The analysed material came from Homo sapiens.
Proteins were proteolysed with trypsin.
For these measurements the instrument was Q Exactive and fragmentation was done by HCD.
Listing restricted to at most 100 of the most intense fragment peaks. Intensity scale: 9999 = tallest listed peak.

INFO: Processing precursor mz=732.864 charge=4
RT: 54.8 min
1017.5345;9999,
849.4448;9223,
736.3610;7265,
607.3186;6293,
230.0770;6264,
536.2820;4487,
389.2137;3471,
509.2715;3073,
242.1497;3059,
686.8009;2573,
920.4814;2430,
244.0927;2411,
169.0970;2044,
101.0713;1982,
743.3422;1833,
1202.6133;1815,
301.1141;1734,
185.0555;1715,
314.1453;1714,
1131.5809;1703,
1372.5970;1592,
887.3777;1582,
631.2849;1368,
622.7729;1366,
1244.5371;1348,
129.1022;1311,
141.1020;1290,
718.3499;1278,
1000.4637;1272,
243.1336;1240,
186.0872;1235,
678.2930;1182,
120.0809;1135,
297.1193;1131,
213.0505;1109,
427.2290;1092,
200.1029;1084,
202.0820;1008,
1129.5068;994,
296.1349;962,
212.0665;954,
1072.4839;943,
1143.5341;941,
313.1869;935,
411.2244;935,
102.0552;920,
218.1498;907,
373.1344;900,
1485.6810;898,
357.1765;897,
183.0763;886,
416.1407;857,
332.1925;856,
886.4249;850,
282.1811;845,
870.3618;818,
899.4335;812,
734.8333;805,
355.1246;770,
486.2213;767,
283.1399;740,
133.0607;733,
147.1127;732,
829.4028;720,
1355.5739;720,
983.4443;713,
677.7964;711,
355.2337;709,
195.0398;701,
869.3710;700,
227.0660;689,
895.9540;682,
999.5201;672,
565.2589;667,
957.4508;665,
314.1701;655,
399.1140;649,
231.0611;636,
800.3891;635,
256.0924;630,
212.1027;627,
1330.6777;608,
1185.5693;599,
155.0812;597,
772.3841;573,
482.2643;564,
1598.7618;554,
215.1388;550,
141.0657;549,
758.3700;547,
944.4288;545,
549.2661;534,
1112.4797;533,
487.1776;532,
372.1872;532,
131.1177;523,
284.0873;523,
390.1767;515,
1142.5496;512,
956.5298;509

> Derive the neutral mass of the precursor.
The expression (m/z − 1.00728) × 4 evaluates to 2927.427 Da.

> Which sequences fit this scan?
DNAN(deam)ANKGTLEDQIIQANPALEAFGNAK
Reliability: highly likely

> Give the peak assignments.
147.1127 [y(1)] | 218.1498 [y(2)] | 332.1925 [y(3)] | 389.2137 [y(4)] | 536.2820 [y(5)] | 607.3186 [y(6)] | 736.3610 [y(7)] | 849.4448 [y(8)] | 920.4814 [y(9)] | 1017.5345 [y(10)] | 509.2715 [y(10) 2+] | 1131.5809 [y(11)] | 1202.6133 [y(12)] | 1330.6777 [y(13)] | 230.0770 [b(2)] | 301.1141 [b(3)] | 416.1407 [b(4)] | 487.1776 [b(5)] | 887.3777 [b(9)] | 1000.4637 [b(10)] | 1129.5068 [b(11)] | 565.2589 [b(11) 2+] | 1244.5371 [b(12)] | 622.7729 [b(12) 2+] | 1372.5970 [b(13)] | 686.8009 [b(13) 2+] | 1485.6810 [b(14)] | 743.3422 [b(14) 2+] | 1598.7618 [b(15)] | 899.4335 [b(17) 2+] | 129.1022 [y(1)-H2O] | 372.1872 [y(4)-NH3] | 718.3499 [y(7)-H2O] | 999.5201 [y(10)-H2O] | 212.0665 [b(2)-H2O] | 213.0505 [b(2)-NH3] | 284.0873 [b(3)-NH3] | 399.1140 [b(4)-NH3] | 869.3710 [b(9)-H2O] | 870.3618 [b(9)-NH3] | 983.4443 [b(10)-NH3] | 1112.4797 [b(11)-NH3] | 1355.5739 [b(13)-NH3] | 677.7964 [b(13)-H2O 2+] | 678.2930 [b(13)-NH3 2+] | 734.8333 [b(14)-NH3 2+] | 202.0820 [a(2)] | 141.1020 [int PA-CO] | 169.0970 [int PA] | 186.0872 [int NA] | 200.1029 [int QA] | 212.1027 [int NP] | 215.1388 [int TL] | 242.1497 [int QI] | 243.1336 [int LE] | 244.0927 [int DQ] | 282.1811 [int PAL] | 283.1399 [int ANP] | 313.1869 [int IQA] | 314.1453 [int QAN] | 314.1701 [int ALE] | 355.1246 [int EDQ-H2O] | 355.2337 [int QII] | 357.1765 [int DQI] | 373.1344 [int EDQ] | 390.1767 [int AFGN] | 411.2244 [int PALE] | 427.2290 [int IQAN] | 486.2213 [int LEDQ] | 101.0713 [imm. Q] | 102.0552 [imm. E] | 120.0809 [imm. F]

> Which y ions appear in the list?
y1, y2, y3, y4, y5, y6, y7, y8, y9, y10, y11, y12 and y13.